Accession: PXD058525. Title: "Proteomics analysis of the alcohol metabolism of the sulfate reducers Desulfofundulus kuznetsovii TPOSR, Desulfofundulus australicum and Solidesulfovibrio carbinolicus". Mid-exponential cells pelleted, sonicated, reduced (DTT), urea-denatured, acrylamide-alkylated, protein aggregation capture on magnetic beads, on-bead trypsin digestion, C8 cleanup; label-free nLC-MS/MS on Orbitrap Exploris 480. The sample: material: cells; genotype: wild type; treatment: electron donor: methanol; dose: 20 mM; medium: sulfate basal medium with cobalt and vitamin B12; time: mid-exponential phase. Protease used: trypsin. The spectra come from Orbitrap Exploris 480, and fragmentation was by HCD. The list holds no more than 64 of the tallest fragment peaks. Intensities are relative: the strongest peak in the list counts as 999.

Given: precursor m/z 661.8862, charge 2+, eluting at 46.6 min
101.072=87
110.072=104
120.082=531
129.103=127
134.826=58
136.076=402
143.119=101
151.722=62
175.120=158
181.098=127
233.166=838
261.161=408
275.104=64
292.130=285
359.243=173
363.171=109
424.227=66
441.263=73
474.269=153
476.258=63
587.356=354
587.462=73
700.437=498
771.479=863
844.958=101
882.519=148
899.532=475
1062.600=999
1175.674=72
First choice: FIYQAILDLAR
Chance of being right: 90%
Other candidates: none in contention
Mods: none; Formula: C63H99N15O16; Calculated mass: 1321.7394 Da; Explained intensity: 88%; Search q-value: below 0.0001; Source protein: Replicative DNA helicase (C3Y92_12510, A0A4V0YQZ3); Order not shown by the fragments: L9-A10
Identified fragments: 101.072 = Q immonium | 120.082 = F immonium | 136.076 = Y immonium | 175.120 = y(1) | 233.166 = a(2) | 261.161 = b(2) | 292.130 = YQ internal | 359.243 = y(3) | 363.171 = YQA internal | 424.227 = b(3) | 441.263 = y(8)-H2O++ | 474.269 = y(4) | 587.356 = y(5) | 700.437 = y(6) | 771.479 = y(7) | 882.519 = y(8)-NH3 | 899.532 = y(8) | 1062.600 = y(9) | 1175.674 = y(10)